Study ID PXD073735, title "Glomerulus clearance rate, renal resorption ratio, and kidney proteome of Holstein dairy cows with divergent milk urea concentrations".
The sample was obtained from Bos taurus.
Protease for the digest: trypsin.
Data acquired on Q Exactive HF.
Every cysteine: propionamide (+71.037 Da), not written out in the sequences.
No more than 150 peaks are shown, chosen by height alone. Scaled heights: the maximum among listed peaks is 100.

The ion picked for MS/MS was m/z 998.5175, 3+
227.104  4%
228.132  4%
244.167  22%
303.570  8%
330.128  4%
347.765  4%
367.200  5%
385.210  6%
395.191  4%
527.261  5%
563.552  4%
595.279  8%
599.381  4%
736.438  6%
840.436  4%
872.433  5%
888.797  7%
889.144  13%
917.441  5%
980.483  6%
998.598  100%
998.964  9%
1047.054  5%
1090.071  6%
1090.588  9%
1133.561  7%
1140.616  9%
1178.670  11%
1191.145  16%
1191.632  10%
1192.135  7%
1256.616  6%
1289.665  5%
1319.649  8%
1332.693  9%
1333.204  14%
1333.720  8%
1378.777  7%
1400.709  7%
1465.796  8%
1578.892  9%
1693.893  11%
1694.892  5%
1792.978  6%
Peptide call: EAEPSVTTSEAVVDLSSLTNVQHLELPK (confidence 0.90)
PTMs: none | Theoretical neutral mass: 2992.5241 Da | Precursor error: +2.2 ppm | Protein's organism: Bos taurus | Precursor neutral mass: 2992.531 Da | Stretches of unproven order: E1-E3, P4-V6, S9-V12, S17-L18, T19-Q22, L24-L26, P27-K28
Marked peaks: 227.104 int. EP, 244.167 y2, 330.128 b3, 385.210 int. PSVT, 595.279 b6-H2O, 599.381 y5, 736.438 y6, 1090.071 y20²⁺, 1140.616 y21²⁺, 1178.670 y10, 1191.145 y22²⁺, 1332.693 y25²⁺, 1333.204 y25²⁺ 13C, 1378.777 y12, 1465.796 y13, 1578.892 y14, 1693.893 y15, 1694.892 y15 13C, 1792.978 y16